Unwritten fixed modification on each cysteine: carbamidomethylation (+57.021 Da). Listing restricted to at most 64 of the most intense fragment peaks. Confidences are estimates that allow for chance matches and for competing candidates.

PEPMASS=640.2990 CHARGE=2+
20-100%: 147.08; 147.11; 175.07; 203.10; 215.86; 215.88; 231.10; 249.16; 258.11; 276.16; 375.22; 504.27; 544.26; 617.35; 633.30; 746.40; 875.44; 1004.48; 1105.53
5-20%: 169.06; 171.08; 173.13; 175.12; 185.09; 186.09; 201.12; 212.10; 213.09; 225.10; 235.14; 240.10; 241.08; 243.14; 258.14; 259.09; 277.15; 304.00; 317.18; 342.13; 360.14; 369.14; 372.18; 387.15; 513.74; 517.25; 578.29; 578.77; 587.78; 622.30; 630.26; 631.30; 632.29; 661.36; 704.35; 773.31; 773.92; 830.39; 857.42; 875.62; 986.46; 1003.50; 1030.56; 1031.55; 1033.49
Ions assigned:
147.11,y1 +K
276.16,y2 +E
375.22,y3 +V
504.27,y4 +E
617.35,y5 +I
746.40,y6 +E
875.44,y7 +E
1004.48,y8 +E
1105.53,y9 +T
175.07,b2 +SS
258.14,y2-H2O
857.42,y7-H2O
986.46,y8-H2O
544.26,y9-H2O 2+
587.78,y10-H2O 2+
258.11,b3-H2O
387.15,b4-H2O
147.08,a2
203.10,internal TE-CO
213.09,internal TE-H2O
231.10,internal TE
241.08,internal EE-H2O
243.14,internal EI
259.09,internal EE
342.13,internal TEE-H2O
360.14,internal TEE
372.18,internal EEI
Proposed sequence: SSTEEEIEVEK
Match confidence: high
Molecular formula: C52H86N12O25
Error: +0.6 ppm
Bonds covered: 9 of 10
Protein match: Golgin B1 (GOLGB1, A0AAA9SMB5)
Measured neutral mass: 1278.583 Da

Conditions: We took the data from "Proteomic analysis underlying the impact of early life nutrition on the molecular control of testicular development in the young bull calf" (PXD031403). Sample organism: Bos taurus. The protease here was trypsin. Fragment spectra were generated by HCD and measured on Q Exactive.